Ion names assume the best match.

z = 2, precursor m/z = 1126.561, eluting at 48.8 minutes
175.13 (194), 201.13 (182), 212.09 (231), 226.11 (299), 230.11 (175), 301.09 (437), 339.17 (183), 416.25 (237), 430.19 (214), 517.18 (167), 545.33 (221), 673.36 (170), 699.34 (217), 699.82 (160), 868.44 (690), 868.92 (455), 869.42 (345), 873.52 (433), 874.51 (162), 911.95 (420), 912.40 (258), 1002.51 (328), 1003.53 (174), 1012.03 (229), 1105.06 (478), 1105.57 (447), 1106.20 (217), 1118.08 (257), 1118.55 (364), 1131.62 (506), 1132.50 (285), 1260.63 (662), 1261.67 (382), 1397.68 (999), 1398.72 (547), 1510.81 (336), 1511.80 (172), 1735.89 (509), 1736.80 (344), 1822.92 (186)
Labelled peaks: 1397.68 (y11); 868.44 (y14(2+)); 1260.63 (y10); 1398.72 (y11 13C); 1735.89 (y14); 1131.62 (y9); 301.09 (b3); 873.52 (y7); 911.95 (y15(2+)); 1261.67 (y10 13C); 1118.55 (precursor-17(2+)); 1736.80 (y14 13C); 1510.81 (y12); 1002.51 (y8); 1132.50 (y9 13C); 416.25 (y3); 212.09 (b2-18); 1012.03 (y17(2+)); 545.33 (y4); 699.34 (y11(2+)); 430.19 (b4); 175.13 (y1); 1822.92 (y15); 230.11 (b2); 1003.53 (y8 13C); 1511.80 (y12 13C); 673.36 (y5); 517.18 (b5); 874.51 (y7 13C)
Putative peptide: (carb)-SVAESPQLHEEESLKEQLR, probable, 85%; else anything else, outside chance, 15%
Modifications: carbamylation on the N-terminus; Formula: C94H154N28O36; Share of listed intensity explained: 75%; Backbone bonds with an ion: 14 of 18; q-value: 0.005; Residues whose order the peaks leave open: S1-V2, P6-Q7, S13-L14, Q17-L18

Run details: The enzyme used for digestion was trypsin. Fragmentation: HCD. Low-resolution MS/MS; allow 0.5 m/z on fragment masses.